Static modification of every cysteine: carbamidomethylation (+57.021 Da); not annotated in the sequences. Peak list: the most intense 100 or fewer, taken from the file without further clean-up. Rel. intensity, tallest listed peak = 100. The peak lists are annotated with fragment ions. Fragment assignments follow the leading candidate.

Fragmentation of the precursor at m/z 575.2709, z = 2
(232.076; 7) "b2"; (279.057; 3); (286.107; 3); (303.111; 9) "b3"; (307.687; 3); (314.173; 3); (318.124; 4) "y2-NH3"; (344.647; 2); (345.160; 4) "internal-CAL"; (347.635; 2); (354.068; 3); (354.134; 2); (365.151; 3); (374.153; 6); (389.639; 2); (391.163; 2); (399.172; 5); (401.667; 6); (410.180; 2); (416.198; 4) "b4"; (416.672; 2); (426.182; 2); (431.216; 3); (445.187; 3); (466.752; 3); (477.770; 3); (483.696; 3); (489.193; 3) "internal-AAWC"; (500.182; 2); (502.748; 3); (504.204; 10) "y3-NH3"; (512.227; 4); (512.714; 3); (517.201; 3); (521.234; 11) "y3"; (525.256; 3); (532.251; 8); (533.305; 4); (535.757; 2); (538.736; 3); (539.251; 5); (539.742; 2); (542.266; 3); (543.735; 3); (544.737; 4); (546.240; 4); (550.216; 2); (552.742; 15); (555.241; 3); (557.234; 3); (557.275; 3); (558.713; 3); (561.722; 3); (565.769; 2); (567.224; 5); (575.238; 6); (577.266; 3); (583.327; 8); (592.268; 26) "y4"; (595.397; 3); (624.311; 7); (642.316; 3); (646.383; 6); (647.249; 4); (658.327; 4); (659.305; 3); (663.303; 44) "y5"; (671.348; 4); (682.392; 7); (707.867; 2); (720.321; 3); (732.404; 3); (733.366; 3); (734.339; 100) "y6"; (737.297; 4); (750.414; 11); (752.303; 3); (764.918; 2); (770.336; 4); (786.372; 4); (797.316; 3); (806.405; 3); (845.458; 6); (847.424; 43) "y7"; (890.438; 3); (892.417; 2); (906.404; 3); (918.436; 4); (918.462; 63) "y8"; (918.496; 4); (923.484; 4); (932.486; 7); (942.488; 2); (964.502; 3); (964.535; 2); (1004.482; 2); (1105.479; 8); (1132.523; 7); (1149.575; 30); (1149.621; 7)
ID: ACALAAAWCR 99%
Calculated monoisotopic mass: 1148.5219 Da | Share of listed intensity explained: 48% | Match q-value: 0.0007

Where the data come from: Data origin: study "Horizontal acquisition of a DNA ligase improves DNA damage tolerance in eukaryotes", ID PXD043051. The sample was prepared from Adineta vaga. Sample conditions: material: whole animal soluble protein extract. Digestion protease: trypsin. Recorded on timsTOF Pro.